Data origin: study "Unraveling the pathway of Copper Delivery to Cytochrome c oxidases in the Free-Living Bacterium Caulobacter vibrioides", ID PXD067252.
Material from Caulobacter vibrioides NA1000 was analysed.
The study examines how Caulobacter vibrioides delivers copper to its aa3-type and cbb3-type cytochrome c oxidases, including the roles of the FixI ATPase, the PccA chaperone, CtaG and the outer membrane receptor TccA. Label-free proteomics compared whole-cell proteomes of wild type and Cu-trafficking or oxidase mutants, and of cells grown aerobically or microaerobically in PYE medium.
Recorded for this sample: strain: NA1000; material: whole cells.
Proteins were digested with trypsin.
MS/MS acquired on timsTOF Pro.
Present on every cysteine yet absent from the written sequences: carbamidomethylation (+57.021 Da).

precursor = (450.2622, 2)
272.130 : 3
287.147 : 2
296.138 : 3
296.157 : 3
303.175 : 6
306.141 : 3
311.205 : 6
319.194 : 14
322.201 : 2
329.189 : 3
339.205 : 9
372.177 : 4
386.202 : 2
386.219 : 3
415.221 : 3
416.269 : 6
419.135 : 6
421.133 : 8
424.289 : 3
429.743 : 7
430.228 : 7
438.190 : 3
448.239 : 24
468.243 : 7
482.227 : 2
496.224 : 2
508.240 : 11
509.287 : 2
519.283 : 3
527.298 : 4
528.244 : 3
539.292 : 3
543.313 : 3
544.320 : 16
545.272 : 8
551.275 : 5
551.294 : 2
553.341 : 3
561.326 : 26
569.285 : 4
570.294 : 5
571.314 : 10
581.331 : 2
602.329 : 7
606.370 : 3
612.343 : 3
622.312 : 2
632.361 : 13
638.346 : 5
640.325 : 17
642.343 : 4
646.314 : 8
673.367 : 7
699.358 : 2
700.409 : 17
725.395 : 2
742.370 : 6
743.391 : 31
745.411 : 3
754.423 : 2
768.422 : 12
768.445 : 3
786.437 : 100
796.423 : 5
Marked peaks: {"319.194": "y3 +TAK", "448.239": "y4 +E", "561.326": "y5 +L", "632.361": "y6 +A", "786.437": "y8 +AT[Dehydrated]", "339.205": "b4", "581.331": "b6 +LE", "430.228": "y4-H2O", "543.313": "y5-H2O", "768.422": "y8-H2O", "415.221": "internal ALET"}
First choice: LAT[Dehydrated]ALETAK
Confidence: highly likely, 90%
Mods: dehydration on T3
Chemical formula: C40H70N10O13
Calculated mass: 898.5124 Da
Precursor mass error: -2.8 ppm
Matched intensity: 43%
Bond coverage: 5 of 8
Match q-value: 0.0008
Protein's organism: Caulobacter vibrioides